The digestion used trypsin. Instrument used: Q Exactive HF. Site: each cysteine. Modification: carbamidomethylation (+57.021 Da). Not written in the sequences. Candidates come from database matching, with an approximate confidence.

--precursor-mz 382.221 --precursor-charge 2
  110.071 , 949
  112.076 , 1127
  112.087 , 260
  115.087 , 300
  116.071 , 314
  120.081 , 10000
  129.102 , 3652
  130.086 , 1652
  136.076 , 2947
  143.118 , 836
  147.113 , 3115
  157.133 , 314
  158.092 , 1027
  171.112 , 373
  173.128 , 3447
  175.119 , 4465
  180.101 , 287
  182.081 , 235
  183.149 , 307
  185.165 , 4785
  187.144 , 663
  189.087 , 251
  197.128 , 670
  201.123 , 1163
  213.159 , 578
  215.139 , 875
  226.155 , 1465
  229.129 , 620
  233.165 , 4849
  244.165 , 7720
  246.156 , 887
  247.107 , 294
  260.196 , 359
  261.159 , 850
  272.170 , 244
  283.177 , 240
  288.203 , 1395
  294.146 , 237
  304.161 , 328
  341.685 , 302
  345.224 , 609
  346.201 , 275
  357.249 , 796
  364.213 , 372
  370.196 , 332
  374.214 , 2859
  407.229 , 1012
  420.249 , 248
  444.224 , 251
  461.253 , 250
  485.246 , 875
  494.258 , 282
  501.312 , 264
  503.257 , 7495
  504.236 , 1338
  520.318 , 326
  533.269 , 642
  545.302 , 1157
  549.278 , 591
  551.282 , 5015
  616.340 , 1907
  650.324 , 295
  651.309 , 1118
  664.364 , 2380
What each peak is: 147.11 [y1 +K] | 244.17 [y2 +P] | 407.23 [y3 +Y] | 494.26 [y4 +S] | 551.28 [y5 +G] | 664.36 [y6 +L] | 213.16 [b2 +VL] | 129.10 [y1-H2O] | 130.09 [y1-NH3] | 226.16 [y2-H2O] | 533.27 [y5-H2O] | 185.17 [a2] | 136.08 [immonium Y]
Putative peptide: VLGSYPK
ID confidence: near certain, 99%
Modifications: none; Molecular formula: C36H58N8O10; Monoisotopic mass: 762.4276 Da; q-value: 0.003; Precursor neutral mass: 762.427 Da; Stretches of unproven order: none